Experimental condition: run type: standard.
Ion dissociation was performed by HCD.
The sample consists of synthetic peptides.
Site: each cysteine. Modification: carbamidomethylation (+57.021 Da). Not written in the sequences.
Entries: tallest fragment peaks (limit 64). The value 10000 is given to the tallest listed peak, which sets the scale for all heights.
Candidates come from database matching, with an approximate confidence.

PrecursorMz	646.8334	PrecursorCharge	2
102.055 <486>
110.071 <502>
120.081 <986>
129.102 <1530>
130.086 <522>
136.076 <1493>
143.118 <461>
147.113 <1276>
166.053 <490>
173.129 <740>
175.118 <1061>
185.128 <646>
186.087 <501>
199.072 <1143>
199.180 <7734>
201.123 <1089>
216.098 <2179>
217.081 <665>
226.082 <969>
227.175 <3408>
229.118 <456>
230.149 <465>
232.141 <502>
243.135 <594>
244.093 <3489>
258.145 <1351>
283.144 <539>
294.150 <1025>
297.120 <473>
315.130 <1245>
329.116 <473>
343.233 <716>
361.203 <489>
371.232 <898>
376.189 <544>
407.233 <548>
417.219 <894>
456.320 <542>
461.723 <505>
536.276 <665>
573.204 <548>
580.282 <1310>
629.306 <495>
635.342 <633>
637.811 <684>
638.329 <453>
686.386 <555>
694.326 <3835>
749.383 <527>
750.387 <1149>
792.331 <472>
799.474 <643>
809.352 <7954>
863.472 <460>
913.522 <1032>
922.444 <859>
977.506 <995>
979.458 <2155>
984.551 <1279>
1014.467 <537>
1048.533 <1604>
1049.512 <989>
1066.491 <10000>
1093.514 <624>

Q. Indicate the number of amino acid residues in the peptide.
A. A total of 12 residues.

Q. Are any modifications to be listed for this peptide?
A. No, none to report.

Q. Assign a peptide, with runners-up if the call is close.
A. LISGIDNYGQGR - 0.99

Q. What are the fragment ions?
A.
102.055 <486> n/a
110.071 <502> n/a
120.081 <986> n/a
129.102 <1530> n/a
130.086 <522> n/a
136.076 <1493> immonium Y
143.118 <461> n/a
147.113 <1276> n/a
166.053 <490> n/a
173.129 <740> int. IS-CO
175.118 <1061> y1
185.128 <646> n/a
186.087 <501> int. GQ
199.072 <1143> n/a
199.180 <7734> a2
201.123 <1089> int. IS
216.098 <2179> n/a
217.081 <665> n/a
226.082 <969> n/a
227.175 <3408> b2
229.118 <456> int. ID
230.149 <465> n/a
232.141 <502> y2
243.135 <594> n/a
244.093 <3489> n/a
258.145 <1351> int. ISG
283.144 <539> n/a
294.150 <1025> n/a
297.120 <473> n/a
315.130 <1245> n/a
329.116 <473> n/a
343.233 <716> a4
361.203 <489> n/a
371.232 <898> b4
376.189 <544> n/a
407.233 <548> n/a
417.219 <894> y4
456.320 <542> n/a
461.723 <505> y8²⁺
536.276 <665> n/a
573.204 <548> n/a
580.282 <1310> y5
629.306 <495> n/a
635.342 <633> n/a
637.811 <684> n/a
638.329 <453> n/a
686.386 <555> n/a
694.326 <3835> y6
749.383 <527> n/a
750.387 <1149> n/a
792.331 <472> y7-NH3
799.474 <643> n/a
809.352 <7954> y7
863.472 <460> n/a
913.522 <1032> n/a
922.444 <859> y8
977.506 <995> n/a
979.458 <2155> y9
984.551 <1279> n/a
1014.467 <537> n/a
1048.533 <1604> n/a
1049.512 <989> n/a
1066.491 <10000> y10
1093.514 <624> n/a